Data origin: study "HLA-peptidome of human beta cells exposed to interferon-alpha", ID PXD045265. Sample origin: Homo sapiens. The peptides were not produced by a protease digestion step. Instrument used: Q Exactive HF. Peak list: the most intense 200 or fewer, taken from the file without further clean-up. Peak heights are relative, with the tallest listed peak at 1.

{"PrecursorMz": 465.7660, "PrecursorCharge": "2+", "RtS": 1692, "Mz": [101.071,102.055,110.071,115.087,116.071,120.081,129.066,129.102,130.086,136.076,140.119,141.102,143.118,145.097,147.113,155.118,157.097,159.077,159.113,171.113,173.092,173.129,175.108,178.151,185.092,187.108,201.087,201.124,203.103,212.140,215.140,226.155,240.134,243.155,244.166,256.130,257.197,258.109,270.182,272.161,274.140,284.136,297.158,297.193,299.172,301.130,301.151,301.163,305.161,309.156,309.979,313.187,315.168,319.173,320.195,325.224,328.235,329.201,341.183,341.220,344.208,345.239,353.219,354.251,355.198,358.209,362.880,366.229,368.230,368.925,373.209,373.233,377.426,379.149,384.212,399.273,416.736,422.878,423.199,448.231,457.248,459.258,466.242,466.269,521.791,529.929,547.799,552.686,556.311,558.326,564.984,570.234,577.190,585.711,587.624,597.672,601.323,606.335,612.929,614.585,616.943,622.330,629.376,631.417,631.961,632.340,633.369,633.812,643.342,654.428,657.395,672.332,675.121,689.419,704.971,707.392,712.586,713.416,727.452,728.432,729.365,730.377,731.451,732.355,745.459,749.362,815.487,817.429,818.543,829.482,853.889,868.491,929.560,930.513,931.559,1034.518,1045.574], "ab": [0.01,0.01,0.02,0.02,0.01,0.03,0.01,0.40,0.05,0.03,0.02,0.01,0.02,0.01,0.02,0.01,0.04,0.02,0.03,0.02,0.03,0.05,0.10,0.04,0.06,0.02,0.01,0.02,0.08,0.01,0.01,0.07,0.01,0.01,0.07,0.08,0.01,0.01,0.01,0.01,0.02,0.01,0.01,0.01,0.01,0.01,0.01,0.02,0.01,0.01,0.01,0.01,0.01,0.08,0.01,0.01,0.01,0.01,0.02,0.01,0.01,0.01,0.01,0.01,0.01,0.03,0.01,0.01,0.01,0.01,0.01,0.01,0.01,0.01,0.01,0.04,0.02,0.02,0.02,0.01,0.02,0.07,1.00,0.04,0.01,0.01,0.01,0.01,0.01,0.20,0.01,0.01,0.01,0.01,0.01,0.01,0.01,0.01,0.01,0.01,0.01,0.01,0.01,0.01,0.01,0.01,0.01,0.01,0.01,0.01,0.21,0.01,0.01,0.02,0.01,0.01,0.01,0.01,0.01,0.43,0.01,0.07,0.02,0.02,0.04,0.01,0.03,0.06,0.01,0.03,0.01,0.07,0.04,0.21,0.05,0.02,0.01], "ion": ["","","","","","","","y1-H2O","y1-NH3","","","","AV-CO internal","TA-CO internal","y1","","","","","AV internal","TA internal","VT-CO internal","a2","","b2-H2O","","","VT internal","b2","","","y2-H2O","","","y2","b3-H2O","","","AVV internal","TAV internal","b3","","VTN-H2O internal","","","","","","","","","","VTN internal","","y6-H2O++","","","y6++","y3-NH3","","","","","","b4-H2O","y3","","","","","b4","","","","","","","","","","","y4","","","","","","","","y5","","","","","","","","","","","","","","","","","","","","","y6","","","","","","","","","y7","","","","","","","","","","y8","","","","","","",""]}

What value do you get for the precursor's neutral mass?
The expression (m/z − 1.00728) × 2 evaluates to 929.517 Da.

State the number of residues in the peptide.
Peptide length = 9 residues.

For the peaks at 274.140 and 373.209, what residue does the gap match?
Gap: 99.069 | Match: valine (V) | Residue mass: 99.068

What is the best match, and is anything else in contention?
TTAVVTNPK
Posterior probability: 99%
Other candidates: none in contention

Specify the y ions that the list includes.
y1, y2, y3, y4, y5, y6, y7 and y8.

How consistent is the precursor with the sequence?
Computed m/z 465.7664, giving -0.8 ppm error.